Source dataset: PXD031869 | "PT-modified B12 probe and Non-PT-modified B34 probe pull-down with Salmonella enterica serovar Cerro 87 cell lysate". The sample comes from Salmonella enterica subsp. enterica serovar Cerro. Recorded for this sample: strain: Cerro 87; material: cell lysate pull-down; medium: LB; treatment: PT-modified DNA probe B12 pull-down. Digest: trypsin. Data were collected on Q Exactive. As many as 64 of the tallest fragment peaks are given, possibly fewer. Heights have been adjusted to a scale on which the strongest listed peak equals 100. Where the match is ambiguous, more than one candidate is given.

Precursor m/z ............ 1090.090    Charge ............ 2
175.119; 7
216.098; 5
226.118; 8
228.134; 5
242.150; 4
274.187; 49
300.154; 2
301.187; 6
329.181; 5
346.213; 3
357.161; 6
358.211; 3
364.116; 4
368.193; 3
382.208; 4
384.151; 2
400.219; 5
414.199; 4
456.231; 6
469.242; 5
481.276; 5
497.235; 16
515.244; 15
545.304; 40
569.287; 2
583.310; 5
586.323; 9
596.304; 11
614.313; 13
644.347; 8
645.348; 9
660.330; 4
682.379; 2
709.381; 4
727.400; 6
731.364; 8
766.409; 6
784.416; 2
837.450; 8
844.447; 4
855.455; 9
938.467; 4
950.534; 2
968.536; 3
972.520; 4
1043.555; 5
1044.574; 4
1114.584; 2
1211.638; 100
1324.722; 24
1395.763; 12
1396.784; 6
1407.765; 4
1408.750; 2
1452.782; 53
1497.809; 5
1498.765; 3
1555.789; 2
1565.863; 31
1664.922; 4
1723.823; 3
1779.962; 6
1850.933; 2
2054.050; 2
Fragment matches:
  175.119 y1 +R
  274.187 y2 +V
  545.304 y5 +GVD
  660.330 y6 +D
  731.364 y7 +A
  844.447 y8 +I
  972.520 y9 +Q
  1043.555 y10 +A
  1114.584 y11 +A
  1211.638 y12 +P
  1324.722 y13 +L
  1395.763 y14 +A
  1452.782 y15 +G
  1565.863 y16 +I
  1664.922 y17 +V
  1779.962 y18 +D
  216.098 b3 +TGG
  329.181 b4 +L
  400.219 b5 +A
  515.244 b6 +D
  614.313 b7 +V
  727.400 b8 +I
  784.416 b9 +G
  855.455 b10 +A
  968.536 b11 +L
  382.208 b5-H2O
  497.235 b6-H2O
  596.304 b7-H2O
  709.381 b8-H2O
  766.409 b9-H2O
  837.450 b10-H2O
  950.534 b11-H2O
  301.187 a4
  586.323 a7
  228.134 int. GGL
  242.150 int. QI
  300.154 int. LAD
  368.193 int. PAAQ
  481.276 int. PAAQI
Ranking: {"TGGLADVIGALPAAQIADGVDVR": 0.99}
Explained intensity: 83%